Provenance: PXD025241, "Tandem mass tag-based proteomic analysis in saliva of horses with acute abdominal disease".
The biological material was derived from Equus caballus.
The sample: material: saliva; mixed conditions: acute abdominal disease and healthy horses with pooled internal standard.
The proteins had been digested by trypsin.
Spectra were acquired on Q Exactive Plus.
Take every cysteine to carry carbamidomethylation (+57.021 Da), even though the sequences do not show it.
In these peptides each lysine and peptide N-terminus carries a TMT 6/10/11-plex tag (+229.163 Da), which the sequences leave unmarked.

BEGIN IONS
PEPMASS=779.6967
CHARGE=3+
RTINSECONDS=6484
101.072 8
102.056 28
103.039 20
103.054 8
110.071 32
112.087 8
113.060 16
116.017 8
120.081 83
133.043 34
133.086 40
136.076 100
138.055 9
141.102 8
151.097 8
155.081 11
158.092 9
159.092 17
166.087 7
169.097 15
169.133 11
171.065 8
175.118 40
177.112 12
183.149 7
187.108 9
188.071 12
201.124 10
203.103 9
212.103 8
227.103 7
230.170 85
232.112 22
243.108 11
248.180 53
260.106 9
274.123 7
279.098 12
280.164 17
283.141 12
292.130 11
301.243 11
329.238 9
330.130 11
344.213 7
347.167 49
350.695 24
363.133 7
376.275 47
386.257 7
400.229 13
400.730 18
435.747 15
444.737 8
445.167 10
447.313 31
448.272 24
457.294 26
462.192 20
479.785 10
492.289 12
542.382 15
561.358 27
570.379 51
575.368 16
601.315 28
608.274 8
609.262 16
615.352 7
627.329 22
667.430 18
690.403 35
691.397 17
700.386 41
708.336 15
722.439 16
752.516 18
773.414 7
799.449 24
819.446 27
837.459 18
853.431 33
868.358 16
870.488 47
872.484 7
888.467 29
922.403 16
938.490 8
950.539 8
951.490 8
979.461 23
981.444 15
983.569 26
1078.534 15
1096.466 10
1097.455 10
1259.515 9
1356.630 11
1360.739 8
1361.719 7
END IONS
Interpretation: AFLEECVYDLCVFN[+0.9840]GDR 0.99
Modified residues: deamidation on N14
Share of listed intensity explained: 37%
Cleavages seen: 14 of 16
Order not shown by the fragments: A1-F2, G15-D16
Peak labels: imm E at 102.056 | imm R-NH3 at 112.087 | imm F at 120.081 | imm C(cam) at 133.043 | imm Y at 136.076 | y1-NH3 at 158.092 | y1 at 175.118 | whole tag at 230.170 | y3 at 347.167 | y4-NH3 at 445.167 | b2 at 448.272 | y4 at 462.192 | b3 at 561.358 | y5 at 609.262 | b4 at 690.403 | y6 at 708.336 | b5 at 819.446 | y7 at 868.358 | b6 at 979.461 | y8 at 981.444 | b7 at 1078.534 | y9 at 1096.466 | y10 at 1259.515 | b9 at 1356.630